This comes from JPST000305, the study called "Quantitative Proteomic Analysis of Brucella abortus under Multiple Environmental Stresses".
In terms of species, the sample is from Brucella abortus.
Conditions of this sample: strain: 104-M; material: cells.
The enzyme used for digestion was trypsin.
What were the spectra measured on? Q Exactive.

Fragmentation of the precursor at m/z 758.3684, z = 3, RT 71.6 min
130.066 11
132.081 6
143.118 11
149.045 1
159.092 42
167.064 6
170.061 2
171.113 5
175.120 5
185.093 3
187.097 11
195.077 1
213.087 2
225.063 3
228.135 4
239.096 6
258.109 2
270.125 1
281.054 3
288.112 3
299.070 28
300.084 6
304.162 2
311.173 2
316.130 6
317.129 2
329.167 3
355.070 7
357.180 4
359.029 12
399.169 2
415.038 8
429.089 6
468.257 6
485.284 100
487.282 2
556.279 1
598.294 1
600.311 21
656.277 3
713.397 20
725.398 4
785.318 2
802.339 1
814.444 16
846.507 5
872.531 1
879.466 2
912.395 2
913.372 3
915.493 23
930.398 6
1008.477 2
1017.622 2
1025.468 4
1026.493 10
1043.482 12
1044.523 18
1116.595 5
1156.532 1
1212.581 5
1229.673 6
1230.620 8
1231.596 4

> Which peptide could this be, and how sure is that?
GLGEMNAEQLWETTLDPNVR
Estimated probability: 99%
Alternatives: none close

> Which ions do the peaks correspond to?
ion	m/z
a2	143.118
immonium W	159.092
b2	171.113
y1	175.120
int(DP-CO)	185.093
int(DP)	213.087
b3	228.135
int(EQ)	258.109
int(PNV)	311.173
int(WE)	316.130
int(MNA)	317.129
b4	357.180
y4-NH3	468.257
y4	485.284
y5	600.311
b7-NH3	656.277
y6	713.397
b8-NH3	785.318
b8	802.339
y7	814.444
b9-H2O	912.395
b9-NH3	913.372
y8	915.493
b9	930.398
b10-H2O	1025.468
b10	1043.482
y9	1044.523
y10	1230.620

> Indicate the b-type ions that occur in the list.
b2, b3, b4, b8, b9 and b10.